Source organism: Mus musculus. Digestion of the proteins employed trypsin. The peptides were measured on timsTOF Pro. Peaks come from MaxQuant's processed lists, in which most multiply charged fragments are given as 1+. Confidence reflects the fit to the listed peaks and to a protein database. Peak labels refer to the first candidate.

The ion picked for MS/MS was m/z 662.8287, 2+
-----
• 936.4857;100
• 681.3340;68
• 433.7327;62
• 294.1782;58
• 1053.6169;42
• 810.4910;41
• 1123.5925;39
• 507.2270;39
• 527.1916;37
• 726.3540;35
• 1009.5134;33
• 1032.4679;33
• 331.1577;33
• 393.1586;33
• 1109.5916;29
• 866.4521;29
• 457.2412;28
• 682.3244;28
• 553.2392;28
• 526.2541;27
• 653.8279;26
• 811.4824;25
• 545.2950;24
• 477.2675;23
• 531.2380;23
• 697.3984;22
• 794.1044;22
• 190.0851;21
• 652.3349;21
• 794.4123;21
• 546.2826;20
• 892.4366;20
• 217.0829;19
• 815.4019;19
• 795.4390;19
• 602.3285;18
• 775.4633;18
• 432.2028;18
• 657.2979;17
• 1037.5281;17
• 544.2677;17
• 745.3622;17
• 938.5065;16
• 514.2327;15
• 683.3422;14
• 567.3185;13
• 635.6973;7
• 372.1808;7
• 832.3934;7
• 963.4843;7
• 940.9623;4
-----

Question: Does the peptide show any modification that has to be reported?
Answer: No modification to report.

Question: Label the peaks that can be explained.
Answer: y8 936.4857, y5 681.3340, y2 294.1782, b10-H2O²⁺ 507.2270, y3 457.2412, y4-H2O 526.2541, p-H2O²⁺ 653.8279, b6 531.2380, y6 794.4123, y10-NH3²⁺ 546.2826, b2 217.0829, y9 1037.5281, y4 544.2677

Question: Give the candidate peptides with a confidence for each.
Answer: SEATAAIHSYFK (confidence 99%)